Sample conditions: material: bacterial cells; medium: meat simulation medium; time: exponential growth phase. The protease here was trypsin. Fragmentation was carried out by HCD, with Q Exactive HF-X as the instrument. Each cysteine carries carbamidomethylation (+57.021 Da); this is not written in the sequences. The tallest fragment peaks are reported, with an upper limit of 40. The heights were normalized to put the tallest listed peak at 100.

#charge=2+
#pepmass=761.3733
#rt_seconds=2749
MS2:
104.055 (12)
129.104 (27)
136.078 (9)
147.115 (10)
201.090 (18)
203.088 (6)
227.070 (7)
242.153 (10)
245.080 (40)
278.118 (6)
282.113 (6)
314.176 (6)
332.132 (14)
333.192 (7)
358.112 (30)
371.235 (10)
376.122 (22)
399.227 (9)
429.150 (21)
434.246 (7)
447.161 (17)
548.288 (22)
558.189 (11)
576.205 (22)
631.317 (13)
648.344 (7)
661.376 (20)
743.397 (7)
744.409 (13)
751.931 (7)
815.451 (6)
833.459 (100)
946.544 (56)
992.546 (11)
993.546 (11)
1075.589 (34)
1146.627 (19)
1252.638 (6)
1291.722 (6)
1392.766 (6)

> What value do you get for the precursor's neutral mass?
1520.732 Da, which is the difference m/z − 1.00728 multiplied by 2.

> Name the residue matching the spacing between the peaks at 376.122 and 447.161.
It works out to 71.039, which fits alanine (A) (residue mass 71.037).

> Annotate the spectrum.
* 333.192 = y3 +GTR
* 434.246 = y4 +T
* 548.288 = y5 +N
* 661.376 = y6 +L
* 833.459 = y8 +AT
* 946.544 = y9 +I
* 1075.589 = y10 +E
* 1146.627 = y11 +A
* 245.080 = b2 +ED
* 376.122 = b3 +M
* 447.161 = b4 +A
* 576.205 = b5 +E
* 744.409 = y7-H2O
* 815.451 = y8-H2O
* 227.070 = b2-H2O
* 358.112 = b3-H2O
* 429.150 = b4-H2O
* 558.189 = b5-H2O
* 201.090 = AE internal
* 203.088 = MA internal
* 314.176 = AEI internal
* 332.132 = MAE internal
* 104.055 = imm(M)

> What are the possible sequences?
#1 EDMAEIATLNTGTR [confident, 99%]

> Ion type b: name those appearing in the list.
b2, b3, b4 and b5.

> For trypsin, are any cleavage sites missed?
No site was missed.